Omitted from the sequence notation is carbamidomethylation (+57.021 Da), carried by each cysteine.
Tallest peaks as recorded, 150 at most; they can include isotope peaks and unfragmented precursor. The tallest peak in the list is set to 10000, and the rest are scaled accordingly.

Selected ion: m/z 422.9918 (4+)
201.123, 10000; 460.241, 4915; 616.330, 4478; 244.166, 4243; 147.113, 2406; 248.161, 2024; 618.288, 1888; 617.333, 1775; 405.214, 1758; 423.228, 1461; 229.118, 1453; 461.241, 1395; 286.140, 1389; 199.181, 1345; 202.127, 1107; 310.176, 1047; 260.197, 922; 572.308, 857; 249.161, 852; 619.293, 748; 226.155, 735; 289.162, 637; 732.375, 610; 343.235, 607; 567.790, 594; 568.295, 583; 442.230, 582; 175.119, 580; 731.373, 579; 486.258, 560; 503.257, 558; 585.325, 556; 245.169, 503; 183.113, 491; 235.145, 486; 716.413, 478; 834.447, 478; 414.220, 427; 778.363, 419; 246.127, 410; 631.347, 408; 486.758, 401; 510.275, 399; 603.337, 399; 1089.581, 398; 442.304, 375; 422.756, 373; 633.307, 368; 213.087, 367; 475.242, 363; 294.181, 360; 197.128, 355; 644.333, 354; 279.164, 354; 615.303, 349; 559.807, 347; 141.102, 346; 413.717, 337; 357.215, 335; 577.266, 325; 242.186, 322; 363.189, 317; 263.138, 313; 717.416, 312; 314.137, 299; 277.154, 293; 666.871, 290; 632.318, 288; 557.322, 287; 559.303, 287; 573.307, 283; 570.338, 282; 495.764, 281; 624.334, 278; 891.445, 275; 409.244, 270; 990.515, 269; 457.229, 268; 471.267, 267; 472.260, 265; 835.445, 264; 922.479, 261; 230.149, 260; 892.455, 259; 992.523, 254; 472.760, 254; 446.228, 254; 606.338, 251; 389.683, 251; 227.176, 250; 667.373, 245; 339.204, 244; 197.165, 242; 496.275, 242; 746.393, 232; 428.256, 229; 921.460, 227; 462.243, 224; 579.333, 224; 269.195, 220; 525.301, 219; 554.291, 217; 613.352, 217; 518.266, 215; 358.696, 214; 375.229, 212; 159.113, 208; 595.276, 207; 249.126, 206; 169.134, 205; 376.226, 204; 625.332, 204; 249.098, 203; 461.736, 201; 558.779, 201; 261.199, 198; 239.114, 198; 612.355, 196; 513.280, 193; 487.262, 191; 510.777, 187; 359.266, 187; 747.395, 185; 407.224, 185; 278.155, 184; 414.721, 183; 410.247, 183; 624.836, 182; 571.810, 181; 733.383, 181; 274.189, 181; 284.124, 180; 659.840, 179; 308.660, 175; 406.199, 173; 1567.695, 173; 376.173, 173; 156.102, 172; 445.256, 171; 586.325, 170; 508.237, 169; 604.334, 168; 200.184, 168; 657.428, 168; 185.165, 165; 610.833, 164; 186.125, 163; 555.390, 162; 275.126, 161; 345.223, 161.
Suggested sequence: DIKPAATHHYLVVPK (99%)
Theoretical neutral mass: 1687.9410 Da
Error: -1.7 ppm
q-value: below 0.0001
Protein: Adenosine 5'-monophosphoramidase HINT3 (HINT3, Q9NQE9)
Organism: Homo sapiens
Stretches of unproven order: D1-I2, P4-A5, A6-H8
Matched peaks: a2 at 201.123 | y2 at 244.166 | y1 at 147.113 | b2 at 229.118 | a2 M+1 at 202.127 | y2-H2O at 226.155 | y3 at 343.235 | b10^2 at 567.790 | b10^2 M+1 at 568.295 | b9^2 at 486.258 | y2 M+1 at 245.169 | b8 at 834.447 | b9^2 M+1 at 486.758 | y4 at 442.304 | PAATHH internal at 615.303 | b3 at 357.215 | y12^2 at 666.871 | b11^2 at 624.334 | b8 M+1 at 835.445 | y12^2 M+1 at 667.373 | b3-H2O at 339.204 | y7^2 at 428.256 | b5 at 525.301 | YLV internal at 376.226 | b11^2 M+2 at 625.332 | b10-H2O^2 at 558.779 | HYLV internal at 513.280 | b9^2 M+2 at 487.262 | b11^2 M+1 at 624.836 | THH internal at 376.173 | y5 at 555.390

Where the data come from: Organism: Homo sapiens. The sample: material: retinal pigment epithelium, organelle-enriched fraction; clinical group: no AMD (Minnesota Grading System stage 1). Enzyme: trypsin. MS used: Orbitrap Fusion Lumos.